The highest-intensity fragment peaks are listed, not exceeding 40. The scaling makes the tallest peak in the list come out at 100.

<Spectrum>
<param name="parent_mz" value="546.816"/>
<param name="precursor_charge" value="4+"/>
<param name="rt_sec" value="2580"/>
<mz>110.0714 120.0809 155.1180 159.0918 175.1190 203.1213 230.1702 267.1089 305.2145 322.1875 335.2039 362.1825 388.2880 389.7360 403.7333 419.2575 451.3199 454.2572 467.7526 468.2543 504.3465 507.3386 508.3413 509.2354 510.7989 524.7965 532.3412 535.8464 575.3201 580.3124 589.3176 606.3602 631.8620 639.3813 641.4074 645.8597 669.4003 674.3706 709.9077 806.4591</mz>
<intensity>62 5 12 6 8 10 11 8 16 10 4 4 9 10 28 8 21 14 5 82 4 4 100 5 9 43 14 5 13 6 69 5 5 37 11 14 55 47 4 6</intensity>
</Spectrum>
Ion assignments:
110.0714: H immonium
267.1089: int HE
305.2145: cleaved tag
335.2039: b3^2
403.7333: b4^2
419.2575: b1
451.3199: y1
468.2543: b5^2
504.3465: a2
508.3413: y2
509.2354: int HELE
524.7965: b6^2
532.3412: b2
580.3124: b7-18^2
589.3176: b7^2
639.3813: y3
641.4074: a3
645.8597: b8^2
669.4003: b3
674.3706: b9^2
806.4591: b4
Candidate: (+304.21)-NLHHELELGVVMGK(+304.21), near certain, 99%
Monoisotopic mass: 2183.2382 Da
Bonds covered: 12 of 13
Organism: Homo sapiens
Order not fixed by the main ion series: none

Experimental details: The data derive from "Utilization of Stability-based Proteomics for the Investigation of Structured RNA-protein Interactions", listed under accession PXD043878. The origin of the sample is Homo sapiens. Conditions of this sample: strain: LNCaP; material: nuclear lysate. The protein sample was treated with trypsin for digestion. Acquisition: HCD on Orbitrap Exploris 480.